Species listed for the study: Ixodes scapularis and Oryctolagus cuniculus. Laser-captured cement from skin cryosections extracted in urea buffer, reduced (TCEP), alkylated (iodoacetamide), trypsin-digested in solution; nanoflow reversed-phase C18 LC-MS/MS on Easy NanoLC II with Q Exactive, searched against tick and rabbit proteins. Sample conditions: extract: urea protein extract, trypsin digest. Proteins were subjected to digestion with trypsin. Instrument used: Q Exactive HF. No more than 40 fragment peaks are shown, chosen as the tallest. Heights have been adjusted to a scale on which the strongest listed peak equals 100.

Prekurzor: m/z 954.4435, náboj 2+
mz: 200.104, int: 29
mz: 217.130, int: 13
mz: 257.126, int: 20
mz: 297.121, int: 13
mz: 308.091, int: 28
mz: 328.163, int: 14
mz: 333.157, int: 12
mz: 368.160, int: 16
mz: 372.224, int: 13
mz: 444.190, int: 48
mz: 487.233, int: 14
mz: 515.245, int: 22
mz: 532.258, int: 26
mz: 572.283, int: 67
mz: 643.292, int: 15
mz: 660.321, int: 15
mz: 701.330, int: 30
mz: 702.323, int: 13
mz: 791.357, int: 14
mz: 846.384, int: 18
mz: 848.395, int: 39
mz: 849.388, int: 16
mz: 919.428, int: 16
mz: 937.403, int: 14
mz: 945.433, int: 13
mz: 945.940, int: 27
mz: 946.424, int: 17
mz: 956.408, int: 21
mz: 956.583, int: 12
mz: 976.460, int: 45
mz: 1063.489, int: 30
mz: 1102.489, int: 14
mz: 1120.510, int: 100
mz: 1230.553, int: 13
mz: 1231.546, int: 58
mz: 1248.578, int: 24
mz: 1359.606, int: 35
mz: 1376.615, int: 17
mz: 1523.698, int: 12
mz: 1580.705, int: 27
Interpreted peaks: 1120.510 -> y12; 572.283 -> y6; 1231.546 -> y13-NH3; 976.460 -> y10; 848.395 -> y8; 1359.606 -> y14-NH3; 701.330 -> y7; 1063.489 -> y11; 200.104 -> b3; 1580.705 -> y16; 945.940 -> prec-NH3²⁺; 532.258 -> b6; 1248.578 -> y13; 257.126 -> internal QQ; 846.384 -> y17-NH3²⁺; 1376.615 -> y14; 919.428 -> y9; 368.160 -> b5-NH3; 660.321 -> b7; 643.292 -> b7-NH3; 328.163 -> b4; 1102.489 -> y12-H2O; 945.433 -> prec-H2O²⁺; 1230.553 -> y13-H2O; 333.157 -> internal QGF; 1523.698 -> y15
Suggested sequence: AGAQGFQQGSGAFQ(deam)GGSSHK
Match probability: 0.99
Other contenders: none in contention
Elemental formula: C80H118N26O29 | Theoretical neutral mass: 1906.8558 Da | Explained intensity: 74% | Bonds covered: 12 of 19 | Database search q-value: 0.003 | From protein: Glycine-rich secreted protein, putative (IscW_ISCW021554, B7Q6J3) | Position in protein: 219-238 | Protein's organism: Ixodes scapularis | Residues the ladder does not order: A1-A3, G15-K20